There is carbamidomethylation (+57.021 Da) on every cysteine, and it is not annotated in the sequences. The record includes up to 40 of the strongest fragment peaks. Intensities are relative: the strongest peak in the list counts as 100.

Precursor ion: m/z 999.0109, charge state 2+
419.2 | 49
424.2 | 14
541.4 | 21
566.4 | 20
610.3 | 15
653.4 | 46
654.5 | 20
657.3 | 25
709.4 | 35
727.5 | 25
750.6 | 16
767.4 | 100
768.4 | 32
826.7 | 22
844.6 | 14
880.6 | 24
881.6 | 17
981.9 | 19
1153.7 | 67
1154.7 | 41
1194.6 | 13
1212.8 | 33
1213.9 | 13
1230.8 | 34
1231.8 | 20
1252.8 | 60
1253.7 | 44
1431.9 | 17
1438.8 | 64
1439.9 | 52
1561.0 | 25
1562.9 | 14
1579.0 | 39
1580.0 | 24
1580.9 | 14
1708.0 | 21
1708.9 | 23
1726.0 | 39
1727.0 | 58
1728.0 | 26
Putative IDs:
* ETQTVSVVCLLNSFFPR - 0.99
Modifications: only the fixed ones
Precursor error: -0.8 ppm
Matched intensity: 80%
Cleavages seen: 9 of 16
Measured neutral mass: 1996.007 Da
Cleavage: one end was not made by the enzyme
Residues the ladder does not order: E1-V5, S6-V7, C9-L10, P16-R17
Peak labels: 419.2 [y3]; 541.4 [b5-H2O]; 566.4 [y4]; 653.4 [y5]; 654.5 [y5 M+1]; 727.5 [b7-H2O]; 750.6 [y6-NH3]; 767.4 [y6]; 768.4 [y6 M+1]; 826.7 [b8-H2O]; 844.6 [b8]; 880.6 [y7]; 881.6 [y7 M+1]; 1153.7 [y9]; 1154.7 [y9 M+1]; 1212.8 [b11-H2O]; 1213.9 [b11-H2O M+1]; 1230.8 [b11]; 1231.8 [b11 M+1]; 1252.8 [y10]; 1253.7 [y10 M+1]; 1431.9 [b13]; 1438.8 [y12]; 1439.9 [y12 M+1]; 1561.0 [b14-H2O]; 1579.0 [b14]; 1580.0 [b14 M+1]; 1708.0 [b15-H2O]; 1726.0 [b15]

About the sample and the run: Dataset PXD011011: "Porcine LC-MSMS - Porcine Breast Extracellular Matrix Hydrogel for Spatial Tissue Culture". Source organism: Sus scrofa domesticus. Proteomic characterisation of the extracellular matrix extracted from decellularised porcine breast fatty tissue, used to make hydrogels and porous scaffolds for spatial culture of human breast cells. Decellularisation with detergents (conventional method versus a modified method) was followed by protein extraction with a urea/thiourea gradient and LC-MS/MS identification. Sample details: material: decellularized breast fatty tissue extracellular matrix. Digestion: trypsin. Source instrument: LTQ Orbitrap Elite. MS2 resolution: low (0.5 m/z tolerance).